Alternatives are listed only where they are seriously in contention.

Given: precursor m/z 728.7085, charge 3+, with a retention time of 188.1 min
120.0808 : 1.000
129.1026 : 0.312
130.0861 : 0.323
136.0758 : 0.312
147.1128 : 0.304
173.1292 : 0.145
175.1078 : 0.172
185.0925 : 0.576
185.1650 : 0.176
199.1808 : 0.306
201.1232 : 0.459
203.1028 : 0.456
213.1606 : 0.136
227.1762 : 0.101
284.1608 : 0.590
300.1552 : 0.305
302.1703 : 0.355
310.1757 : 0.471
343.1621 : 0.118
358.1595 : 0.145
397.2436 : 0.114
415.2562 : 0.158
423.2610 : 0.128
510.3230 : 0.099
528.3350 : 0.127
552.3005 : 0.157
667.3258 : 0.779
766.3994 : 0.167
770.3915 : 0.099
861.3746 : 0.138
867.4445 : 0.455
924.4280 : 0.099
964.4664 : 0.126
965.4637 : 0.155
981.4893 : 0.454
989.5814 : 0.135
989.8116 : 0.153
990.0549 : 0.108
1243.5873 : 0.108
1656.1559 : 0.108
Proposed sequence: TTVLLADINDFNTVN[Deamidated]EIYK (99%)
Modifications: deamidation on N15 | Monoisotopic mass: 2183.0998 Da | Intensity explained: 91% | Bond coverage: 13 of 18 | Taxon: Homo sapiens | Order not shown by the fragments: A6-N9, D10-F11
Peaks accounted for: 147.1128 (y1), 310.1757 (y2), 423.2610 (y3), 552.3005 (y4), 667.3258 (y5), 766.3994 (y6), 867.4445 (y7), 981.4893 (y8), 1243.5873 (y10), 203.1028 (b2), 302.1703 (b3), 415.2562 (b4), 528.3350 (b5), 129.1026 (y1-H2O), 130.0861 (y1-NH3), 964.4664 (y8-NH3), 185.0925 (b2-H2O), 284.1608 (b3-H2O), 397.2436 (b4-H2O), 510.3230 (b5-H2O), 175.1078 (a2), 173.1292 (int. TV-CO), 185.1650 (int. VL-CO), 199.1808 (int. LL-CO), 201.1232 (int. TV), 213.1606 (int. VL), 227.1762 (int. LL), 300.1552 (int. LAD), 343.1621 (int. DIN), 358.1595 (int. N[Deamidated]EI), 120.0808 (immonium F), 136.0758 (immonium Y)

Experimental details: Sample origin: Homo sapiens. Sample conditions: method: Q Exactive, LC-MS/MS. The protease used was trypsin. Peptides were fragmented with HCD.